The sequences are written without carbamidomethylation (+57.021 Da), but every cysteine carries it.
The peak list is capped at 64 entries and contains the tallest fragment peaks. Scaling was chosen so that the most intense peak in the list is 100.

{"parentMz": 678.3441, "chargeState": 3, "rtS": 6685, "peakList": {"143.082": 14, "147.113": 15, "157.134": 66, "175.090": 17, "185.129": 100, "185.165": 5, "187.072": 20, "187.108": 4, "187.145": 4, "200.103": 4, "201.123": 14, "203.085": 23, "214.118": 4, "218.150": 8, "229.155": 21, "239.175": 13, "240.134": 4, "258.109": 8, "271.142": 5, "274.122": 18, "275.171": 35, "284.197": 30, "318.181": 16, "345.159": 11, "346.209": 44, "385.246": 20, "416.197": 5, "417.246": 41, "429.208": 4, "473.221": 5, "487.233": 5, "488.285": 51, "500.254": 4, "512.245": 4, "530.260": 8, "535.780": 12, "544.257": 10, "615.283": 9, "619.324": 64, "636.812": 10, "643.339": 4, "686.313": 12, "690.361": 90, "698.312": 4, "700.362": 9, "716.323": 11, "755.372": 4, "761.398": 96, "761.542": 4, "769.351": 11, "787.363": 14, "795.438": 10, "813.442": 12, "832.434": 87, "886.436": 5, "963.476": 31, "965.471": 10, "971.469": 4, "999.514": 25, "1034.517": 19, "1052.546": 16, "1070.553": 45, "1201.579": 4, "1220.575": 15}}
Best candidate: ALVTGGGSGLGEAMAAAMAAAGAK (confidence 99%)
Formula: C84H145N25O29S2
Theoretical neutral mass: 2032.0081 Da
Precursor mass error: +1.1 ppm
Intensity explained: 83%
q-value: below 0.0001
Protein match: Short-chain dehydrogenase/reductase SDR (Pden_4932, A1BBU8)
Protein positions: 16-39
Interpreted peaks: 147.11 y1, 218.15 y2, 275.17 y3, 346.21 y4, 417.25 y5, 488.29 y6, 619.32 y7, 690.36 y8, 761.40 y9, 832.43 y10, 963.48 y11, 1034.52 y12, 1220.58 y14, 185.13 b2, 284.20 b3, 385.25 b4, 643.34 b8, 700.36 b9, 813.44 b10, 999.51 b12, 1070.55 b13, 1201.58 b14, 201.12 y2-NH3, 795.44 b10-H2O, 1052.55 b13-H2O, 157.13 a2, 143.08 int. AA, 175.09 int. AM-CO, 187.07 int. GE, 200.10 int. AAG, 203.09 int. AM, 214.12 int. AAA, 258.11 int. GEA, 271.14 int. AAAG, 274.12 int. AMA, 345.16 int. AMAA

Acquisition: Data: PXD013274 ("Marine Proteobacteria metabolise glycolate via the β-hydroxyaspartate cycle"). The sample derives from Paracoccus denitrificans PD1222. The sample: strain: PD1222; material: cells; time: mid-exponential phase; extract: SDS lysate, tryptic peptides (SP3). The protease here was trypsin. Spectra from Q Exactive.